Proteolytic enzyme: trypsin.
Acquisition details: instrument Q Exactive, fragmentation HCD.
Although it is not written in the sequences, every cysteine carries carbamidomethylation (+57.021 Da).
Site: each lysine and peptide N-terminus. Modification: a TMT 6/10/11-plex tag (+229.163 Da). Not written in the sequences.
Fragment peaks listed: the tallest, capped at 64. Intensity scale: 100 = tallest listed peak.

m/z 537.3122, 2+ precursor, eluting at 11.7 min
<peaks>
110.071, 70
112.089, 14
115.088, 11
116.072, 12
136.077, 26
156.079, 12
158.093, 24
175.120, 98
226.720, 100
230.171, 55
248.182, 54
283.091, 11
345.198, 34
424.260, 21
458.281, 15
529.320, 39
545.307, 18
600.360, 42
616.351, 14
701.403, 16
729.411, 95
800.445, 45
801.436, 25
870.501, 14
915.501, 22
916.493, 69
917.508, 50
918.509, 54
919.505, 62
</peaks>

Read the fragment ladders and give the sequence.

Precursor (2+) at m/z 537.3122: neutral mass 1072.610 Da.

Reading the y ions from the C-terminus, with water plus a proton (19.018) as the start:
y1 175.120: +156.102 = R
y(n) 545.307: +370.187 = a gap, left open
y(n) 616.351: +71.044 = A
Step from the final y ion to the whole peptide (MH+): 457.27 = a gap (could be D + L/I, or E + V, or M + P, or N + N, after taking off the terminal +229.16, in either order)

b series, read from the N-terminus, beginning at a proton (1.007):
b1 345.198: +344.191 = D with the terminal +229.16
b2 458.281: +113.083 = L/I
b3 529.320: +71.039 = A
b4 600.360: +71.040 = A
b5 729.411: +129.051 = E
b6 800.445: +71.034 = A
From the final b ion to the whole peptide (MH+ minus water): 255.16 = a gap (could be R + V, in either order)

Between the cleavages of b 800.445 and y 175.120, by the precursor mass: 99.06 = V

The peptide matched here is DLAAEAVR; its mass is calculated as 1072.608 Da. Note that the steps do not separate L from I.

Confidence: 90%
Fragment matches: y1 at 175.12 | y5 at 545.31 | y6 at 616.35 | b1 at 345.20 | b2 at 458.28 | b3 at 529.32 | b4 at 600.36 | b5 at 729.41 | b6 at 800.45 | y1-NH3 at 158.09 | a5 at 701.40 | Imm-R-NH3 at 112.09 | whole tag at 230.17 | b6 13C at 801.44